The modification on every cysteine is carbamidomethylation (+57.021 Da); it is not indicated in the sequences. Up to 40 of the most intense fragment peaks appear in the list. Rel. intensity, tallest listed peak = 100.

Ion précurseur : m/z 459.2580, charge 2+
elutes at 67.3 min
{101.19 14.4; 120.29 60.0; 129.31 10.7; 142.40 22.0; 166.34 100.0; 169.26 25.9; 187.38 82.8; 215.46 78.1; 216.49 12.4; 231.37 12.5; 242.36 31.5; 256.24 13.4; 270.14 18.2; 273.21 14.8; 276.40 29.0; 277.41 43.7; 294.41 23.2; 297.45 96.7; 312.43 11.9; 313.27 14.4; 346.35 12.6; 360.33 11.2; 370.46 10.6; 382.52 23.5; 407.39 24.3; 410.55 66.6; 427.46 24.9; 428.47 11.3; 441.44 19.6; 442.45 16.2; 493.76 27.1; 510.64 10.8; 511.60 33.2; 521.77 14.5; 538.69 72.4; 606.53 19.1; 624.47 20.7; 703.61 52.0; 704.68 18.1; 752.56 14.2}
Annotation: 166.34: y1 +F | 407.39: y3 +LQ | 606.53: y5 +AQ | 703.61: y6 +P | 215.46: b2 +LT | 312.43: b3 +P | 511.60: b5 +AQ | 624.47: b6 +L | 752.56: b7 +Q | 276.40: y2-H2O | 187.38: a2 | 294.41: y2 or b3-H2O | 120.29: Imm-F | 704.68: y6 13C
Best hit: LTPAQLQF
ID confidence: probable, 95%
Modifications: none; Mass error: -0.4 ppm; Bond coverage: 5 of 7; Organism: Mus musculus

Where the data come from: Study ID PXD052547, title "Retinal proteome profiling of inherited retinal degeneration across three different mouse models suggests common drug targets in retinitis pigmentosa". The sample derives from Mus musculus. The study profiles the retinal proteome of three inherited retinal degeneration mouse models (rd10, RhoP23H/WT and Rpe65 knockout) against age- and sex-matched wild-type mice to find shared disease pathways and drug targets in retinitis pigmentosa. Cohorts were raised at two institutions and measured in three facilities with data-dependent or data-independent acquisition. The runs here are P23H heterozygous retinas from one data-dependent acquisition cohort. Conditions of this sample: material: retina; genotype: RhoP23H/WT heterozygous; health: retinitis pigmentosa model (autosomal dominant). Enzyme: trypsin. Measured on Orbitrap Fusion Lumos (HCD). The fragment scans are low resolution (about ±0.5 m/z).